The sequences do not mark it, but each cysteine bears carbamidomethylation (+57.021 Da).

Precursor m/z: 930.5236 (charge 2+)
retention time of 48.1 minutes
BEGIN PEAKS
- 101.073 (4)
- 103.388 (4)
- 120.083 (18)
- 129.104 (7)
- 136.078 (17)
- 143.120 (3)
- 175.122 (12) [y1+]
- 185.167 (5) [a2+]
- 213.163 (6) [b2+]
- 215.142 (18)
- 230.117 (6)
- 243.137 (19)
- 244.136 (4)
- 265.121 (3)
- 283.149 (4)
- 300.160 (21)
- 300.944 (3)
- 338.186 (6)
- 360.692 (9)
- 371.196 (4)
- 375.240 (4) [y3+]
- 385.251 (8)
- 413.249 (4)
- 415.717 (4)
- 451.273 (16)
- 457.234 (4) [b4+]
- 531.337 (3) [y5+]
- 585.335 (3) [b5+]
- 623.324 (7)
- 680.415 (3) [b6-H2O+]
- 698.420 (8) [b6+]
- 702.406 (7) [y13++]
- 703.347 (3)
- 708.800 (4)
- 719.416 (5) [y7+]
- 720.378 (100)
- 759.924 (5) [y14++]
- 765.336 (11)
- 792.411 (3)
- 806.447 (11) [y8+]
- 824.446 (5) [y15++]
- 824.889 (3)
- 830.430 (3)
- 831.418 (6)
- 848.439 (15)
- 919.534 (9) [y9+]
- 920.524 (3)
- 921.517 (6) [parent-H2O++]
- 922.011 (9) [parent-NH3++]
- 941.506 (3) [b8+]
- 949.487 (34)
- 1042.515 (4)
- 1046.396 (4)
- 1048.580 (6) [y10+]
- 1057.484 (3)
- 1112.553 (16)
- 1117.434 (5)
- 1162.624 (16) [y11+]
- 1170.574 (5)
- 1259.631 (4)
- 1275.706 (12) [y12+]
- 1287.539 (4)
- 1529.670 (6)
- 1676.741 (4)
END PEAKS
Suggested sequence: VLEDKLNELSSTGVLSR
Probability: 99%
Elemental formula: C79H138N22O29 | Calculated monoisotopic mass: 1859.0000 Da | Precursor error: +17.5 ppm | Backbone bonds with an ion: 12 of 16 | Neutral mass: 1859.033 Da | Residues the ladder does not order: V1-L2, S11-T12, G13-V14, L15-S16

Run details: Protease: trypsin. Data were collected with HCD fragmentation on Q Exactive HF-X.